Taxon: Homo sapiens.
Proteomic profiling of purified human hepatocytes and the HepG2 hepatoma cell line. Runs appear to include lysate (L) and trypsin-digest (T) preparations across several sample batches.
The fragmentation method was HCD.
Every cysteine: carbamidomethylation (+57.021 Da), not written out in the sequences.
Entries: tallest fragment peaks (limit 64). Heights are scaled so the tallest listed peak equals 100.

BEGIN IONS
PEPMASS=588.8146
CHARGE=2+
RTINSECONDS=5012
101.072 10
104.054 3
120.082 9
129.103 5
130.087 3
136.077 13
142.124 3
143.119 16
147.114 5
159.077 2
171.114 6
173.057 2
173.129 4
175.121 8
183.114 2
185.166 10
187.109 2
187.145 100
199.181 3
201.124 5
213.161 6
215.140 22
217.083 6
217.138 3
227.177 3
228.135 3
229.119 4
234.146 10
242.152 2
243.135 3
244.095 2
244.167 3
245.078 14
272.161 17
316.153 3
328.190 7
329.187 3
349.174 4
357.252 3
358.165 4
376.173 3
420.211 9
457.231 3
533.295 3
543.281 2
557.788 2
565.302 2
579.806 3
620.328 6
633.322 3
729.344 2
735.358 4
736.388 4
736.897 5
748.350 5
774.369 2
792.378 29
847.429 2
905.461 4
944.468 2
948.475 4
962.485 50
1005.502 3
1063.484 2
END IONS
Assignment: TIGIGDSIADSK
Conf.: 0.99
Close rivals: none found
PTMs: none | Theoretical neutral mass: 1175.6034 Da | Cleavages seen: 10 of 11 | Protein: DNA-directed RNA polymerase II subunit RPB1 (POLR2A, P24928) | Residues: 686-697 | Measured neutral mass: 1175.615 Da
Fragment ions:
y1-H2O: 129.103
y1-NH3: 130.087
int. IG-CO: 143.119
y1: 147.114
int. IG: 171.114
int. GD: 173.057
int. SI-CO: 173.129
int. SI-H2O: 183.114
a2: 187.145
int. SI: 201.124
b2: 215.140
int. GIG: 228.135
y2: 234.146
a3: 244.167
b3: 272.161
int. DSI: 316.153
y3: 349.174
y4: 420.211
y5: 533.295
parent-H2O²⁺: 579.806
y6: 620.328
y7: 735.358
y8-H2O: 774.369
y8: 792.378
y9: 905.461
y10-H2O: 944.468
y10: 962.485